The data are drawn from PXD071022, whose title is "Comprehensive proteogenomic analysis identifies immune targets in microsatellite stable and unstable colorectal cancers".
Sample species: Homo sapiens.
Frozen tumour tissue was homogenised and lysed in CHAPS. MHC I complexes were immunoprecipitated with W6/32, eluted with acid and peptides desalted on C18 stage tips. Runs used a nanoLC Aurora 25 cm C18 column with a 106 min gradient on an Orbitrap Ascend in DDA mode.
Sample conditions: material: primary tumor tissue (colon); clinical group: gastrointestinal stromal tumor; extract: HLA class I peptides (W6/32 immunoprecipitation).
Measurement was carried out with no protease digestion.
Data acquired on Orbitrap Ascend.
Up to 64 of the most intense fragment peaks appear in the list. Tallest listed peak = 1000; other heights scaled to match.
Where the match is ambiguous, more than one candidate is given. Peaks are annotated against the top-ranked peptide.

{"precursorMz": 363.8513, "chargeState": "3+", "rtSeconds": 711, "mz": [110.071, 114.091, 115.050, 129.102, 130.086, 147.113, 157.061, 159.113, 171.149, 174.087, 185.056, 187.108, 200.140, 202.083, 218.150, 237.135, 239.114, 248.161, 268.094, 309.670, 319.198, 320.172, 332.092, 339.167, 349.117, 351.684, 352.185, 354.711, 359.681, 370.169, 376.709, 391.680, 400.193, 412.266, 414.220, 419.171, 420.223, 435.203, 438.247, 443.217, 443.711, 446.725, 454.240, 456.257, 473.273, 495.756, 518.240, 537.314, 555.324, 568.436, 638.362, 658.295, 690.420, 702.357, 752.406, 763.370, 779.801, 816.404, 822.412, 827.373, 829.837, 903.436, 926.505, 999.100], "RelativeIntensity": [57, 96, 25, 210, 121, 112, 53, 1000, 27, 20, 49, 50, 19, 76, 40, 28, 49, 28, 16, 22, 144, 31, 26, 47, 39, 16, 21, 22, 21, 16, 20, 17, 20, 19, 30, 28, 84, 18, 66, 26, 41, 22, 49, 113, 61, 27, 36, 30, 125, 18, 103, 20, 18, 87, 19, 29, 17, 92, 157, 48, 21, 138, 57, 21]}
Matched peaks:
- y1 +K, 147.11
- y2 +A, 218.15
- y3 +T, 319.20
- y4 +H, 456.26
- y5 +V, 555.32
- y6 +M[+15.9949], 702.36
- y6++, 351.68
- y7 +N, 816.40
- y8 +S, 903.44
- b2 +SV, 187.11
- y1-H2O, 129.10
- y1-NH3, 130.09
- y2-H2O, 200.14
- y4-H2O, 438.25
- y5-H2O, 537.31
- y6-CH4SO, 638.36
- y7-CH4SO, 752.41
- y7-NH3++, 400.19
- y8-H2O++, 443.22
- y8-NH3++, 443.71
- b4-H2O, 370.17
- a2, 159.11
- internal SN-CO, 174.09
- internal SN, 202.08
- internal VH, 237.14
- internal HT, 239.11
- internal SNM[+15.9949], 349.12
- immonium H, 110.07
Possible sequences:
- SVSNM[+15.9949]VHTAK (prob. 99%)
PTMs: oxidation on M5
Elemental formula: C44H76N14O16S
Calculated monoisotopic mass: 1088.5284 Da
Precursor error: +3.3 ppm
Explained intensity: 69%
Species: Homo sapiens